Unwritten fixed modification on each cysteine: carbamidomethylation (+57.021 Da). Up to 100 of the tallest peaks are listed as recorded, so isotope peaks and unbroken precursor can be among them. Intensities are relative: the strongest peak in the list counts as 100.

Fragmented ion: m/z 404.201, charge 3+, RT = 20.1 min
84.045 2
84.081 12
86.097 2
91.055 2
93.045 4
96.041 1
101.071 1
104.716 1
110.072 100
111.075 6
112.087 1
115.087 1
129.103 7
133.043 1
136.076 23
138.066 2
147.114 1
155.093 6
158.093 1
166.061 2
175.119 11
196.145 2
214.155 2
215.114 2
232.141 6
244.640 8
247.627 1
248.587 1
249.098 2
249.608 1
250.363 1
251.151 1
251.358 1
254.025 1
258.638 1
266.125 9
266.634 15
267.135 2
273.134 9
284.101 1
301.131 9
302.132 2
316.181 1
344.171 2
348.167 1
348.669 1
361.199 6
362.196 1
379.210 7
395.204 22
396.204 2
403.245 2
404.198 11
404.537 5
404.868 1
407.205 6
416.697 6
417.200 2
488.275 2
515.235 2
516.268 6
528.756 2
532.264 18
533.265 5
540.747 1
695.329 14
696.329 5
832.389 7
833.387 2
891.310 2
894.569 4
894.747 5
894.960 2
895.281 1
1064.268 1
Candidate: HQIHYHYGR
Estimated probability: 0.99
Other possibilities: none found
Modifications: none
Molecular formula: C55H75N19O13
Calculated monoisotopic mass: 1209.5792 Da
Bond coverage: 7 of 8
Organism: Homo sapiens
Measured neutral mass: 1209.581 Da
Residues the ladder does not order: H1-Q2
Peak labels:
| m/z | ion |
|---|---|
| 175.119 | y1 |
| 232.141 | y2 |
| 395.204 | y3 |
| 532.264 | y4 |
| 266.634 | y4²⁺ |
| 695.329 | y5 |
| 348.167 | y5²⁺ |
| 832.389 | y6 |
| 416.697 | y6²⁺ |
| 266.125 | b2 |
| 379.210 | b3 |
| 516.268 | b4 |
| 258.638 | b4²⁺ |
| 158.093 | y1-NH3 |
| 215.114 | y2-NH3 |
| 515.235 | y4-NH3 |
| 528.756 | y8-NH3²⁺ |
| 249.098 | b2-NH3 |
| 361.199 | b3-H2O |
| 488.275 | a4 |
| 404.198 | precursor³⁺ |
| 251.151 | int IH |
| 273.134 | int HY-CO |
| 301.131 | int HY |
| 84.045 | Q-NH3 immonium |
| 86.097 | L/I immonium |
| 101.071 | Q immonium |
| 110.072 | H immonium |
| 112.087 | R-NH3 immonium |
| 136.076 | Y immonium |
| 111.075 | H immonium isotope |
| 267.135 | y4²⁺ isotope |
| 302.132 | int HY isotope |
| 396.204 | y3 isotope |
| 417.200 | y6²⁺ isotope |
| 533.265 | y4 isotope |
| 696.329 | y5 isotope |
| 833.387 | y6 isotope |

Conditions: Sample: Homo sapiens. Affinity purification–mass spectrometry of EGFR was used to profile the phosphorylation, ubiquitination and interactome of wild-type and endocytosis-defective EGFR variants. Cells expressing each variant were left untreated or stimulated with EGF (at 37 °C or 4 °C) or the stress agent anisomycin, in triplicate, with parental cells as an immunoprecipitation background control. Experimental condition: material: cells; genotype: EGFR S1039A; treatment: EGF; extract: EGFR immunoprecipitate; method: AP-MS, Q Exactive. The proteins were cleaved with trypsin. Fragmentation by HCD.